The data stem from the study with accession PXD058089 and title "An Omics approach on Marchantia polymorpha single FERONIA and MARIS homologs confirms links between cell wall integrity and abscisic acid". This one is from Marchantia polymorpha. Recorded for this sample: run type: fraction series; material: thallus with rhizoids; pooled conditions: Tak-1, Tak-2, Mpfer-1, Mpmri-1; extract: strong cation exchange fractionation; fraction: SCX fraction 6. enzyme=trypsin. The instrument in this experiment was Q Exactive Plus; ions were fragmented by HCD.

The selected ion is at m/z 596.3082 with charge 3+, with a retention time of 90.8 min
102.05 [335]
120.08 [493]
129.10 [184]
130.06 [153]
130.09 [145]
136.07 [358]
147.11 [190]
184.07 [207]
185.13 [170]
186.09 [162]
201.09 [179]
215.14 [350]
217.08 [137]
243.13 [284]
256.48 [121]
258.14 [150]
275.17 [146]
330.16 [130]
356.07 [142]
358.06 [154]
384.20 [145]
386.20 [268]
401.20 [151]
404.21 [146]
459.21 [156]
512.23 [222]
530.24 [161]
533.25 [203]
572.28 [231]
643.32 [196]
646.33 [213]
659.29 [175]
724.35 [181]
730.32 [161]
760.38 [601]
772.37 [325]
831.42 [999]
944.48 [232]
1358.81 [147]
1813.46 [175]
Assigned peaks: 102.05 = immonium E | 129.10 = y1-H2O | 130.09 = y1-NH3 | 147.11 = y1 | 185.13 = internal-LA | 186.09 = internal-AN | 201.09 = internal-AE | 215.14 = a2 | 217.08 = internal-ES | 243.13 = b2 | 258.14 = y2-NH3 | 275.17 = y2 | 330.16 = b3 | 386.20 = y3-H2O | 401.20 = internal-SELA | 404.21 = y3 | 459.21 = b4 | 533.25 = y4 | 572.28 = b5 | 643.32 = b6 | 646.33 = y5 | 760.38 = y6 | 772.37 = b7 | 831.42 = y7
Interpretation: IESELAEALANLEEQK (confidence 0.99)
Mods: none; Mass error: +1.8 ppm; Share of listed intensity explained: 65%; Cleavages seen: 13 of 15; Neutral mass: 1785.903 Da; Residues the ladder does not order: I1-E2, A8-L9